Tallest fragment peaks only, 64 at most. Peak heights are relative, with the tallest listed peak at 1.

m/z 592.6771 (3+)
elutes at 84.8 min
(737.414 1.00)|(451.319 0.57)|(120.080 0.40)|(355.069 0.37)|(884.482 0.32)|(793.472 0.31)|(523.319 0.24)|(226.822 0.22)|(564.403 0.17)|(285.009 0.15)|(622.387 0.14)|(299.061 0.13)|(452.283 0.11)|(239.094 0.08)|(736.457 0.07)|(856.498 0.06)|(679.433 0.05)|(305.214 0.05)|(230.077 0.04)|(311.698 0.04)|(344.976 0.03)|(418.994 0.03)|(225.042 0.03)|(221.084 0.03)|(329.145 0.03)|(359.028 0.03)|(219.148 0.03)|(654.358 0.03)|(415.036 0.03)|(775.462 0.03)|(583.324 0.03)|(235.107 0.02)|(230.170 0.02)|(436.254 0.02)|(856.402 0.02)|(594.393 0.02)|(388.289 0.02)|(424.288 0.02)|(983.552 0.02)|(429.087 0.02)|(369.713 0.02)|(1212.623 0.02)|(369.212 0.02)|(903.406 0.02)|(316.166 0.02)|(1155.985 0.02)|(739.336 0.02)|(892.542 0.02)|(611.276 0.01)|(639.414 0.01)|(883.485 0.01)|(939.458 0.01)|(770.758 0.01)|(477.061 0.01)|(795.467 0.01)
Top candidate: (+304.21)-FAVDFVGGDLK(+304.21)
Confidence: confident, 99%
Chemical formula: C71[13C]14H132N14[15N]4O22
Theoretical neutral mass: 1775.0115 Da
Error: -1.1 ppm
Intensity explained: 69%
Bonds covered: 10 of 10
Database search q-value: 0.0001
Measured neutral mass: 1775.009 Da
Order not fixed by the main ion series: none
Interpreted peaks: imm F 120.08 | internal GGD 230.08 | tag ion 305.21 | internal VGGD 329.15 | a1 424.29 | y1 451.32 | b1 452.28 | b2 523.32 | y2 564.40 | a3 594.39 | b3 622.39 | y10-NH3(2+) 654.36 | y3 679.43 | y4 736.46 | b4 737.41 | y5-H2O 775.46 | y5 793.47 | b5 884.48 | y6 892.54 | b6 983.55 | b9 1212.62

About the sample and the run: Protease: trypsin. These spectra were measured on Orbitrap Fusion Lumos.